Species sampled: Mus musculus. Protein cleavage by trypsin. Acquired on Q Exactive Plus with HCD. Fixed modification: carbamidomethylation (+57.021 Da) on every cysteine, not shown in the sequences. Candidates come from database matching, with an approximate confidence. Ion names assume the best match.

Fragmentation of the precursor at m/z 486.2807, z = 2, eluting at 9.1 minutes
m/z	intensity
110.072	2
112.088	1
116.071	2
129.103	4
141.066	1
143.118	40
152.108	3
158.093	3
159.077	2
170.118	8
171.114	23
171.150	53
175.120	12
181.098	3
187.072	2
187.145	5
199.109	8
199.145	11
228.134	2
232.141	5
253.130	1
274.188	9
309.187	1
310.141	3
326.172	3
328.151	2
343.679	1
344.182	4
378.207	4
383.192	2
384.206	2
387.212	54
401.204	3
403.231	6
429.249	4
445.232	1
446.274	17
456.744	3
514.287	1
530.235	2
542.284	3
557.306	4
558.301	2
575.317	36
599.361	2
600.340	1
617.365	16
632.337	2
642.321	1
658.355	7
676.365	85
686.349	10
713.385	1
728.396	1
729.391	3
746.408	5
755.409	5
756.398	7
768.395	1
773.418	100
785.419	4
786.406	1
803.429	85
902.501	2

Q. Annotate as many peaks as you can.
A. 175.120: y(1) +R; 232.141: y(2) +G; 446.274: y(3) +K(hib); 575.317: y(4) +E; 676.365: y(5) +T; 773.418: y(6) +P; 387.212: y(6)^2; 199.145: b(2) +VV; 158.093: y(1)-17; 429.249: y(3)-17; 557.306: y(4)-18; 658.355: y(5)-18; 755.409: y(6)-18; 756.398: y(6)-17; 378.207: y(6)-18^2; 171.150: a(2); 171.114: internal PT-28; 181.098: internal PT-18; 199.109: internal PT; 310.141: internal PTE-18; 326.172: internal EK(hib)-18; 328.151: internal PTE; 344.182: internal EK(hib); 383.192: internal EK(hib)G-18; 401.204: internal EK(hib)G; 445.232: internal TEK(hib); 542.284: internal PTEK(hib); 112.088: imm(R-17)

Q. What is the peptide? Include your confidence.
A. VVPTEK(hib)GR
Assignment confidence: probable
Also possible: none in contention

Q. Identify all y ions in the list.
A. y1, y2, y3, y4, y5 and y6.

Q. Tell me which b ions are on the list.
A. b2.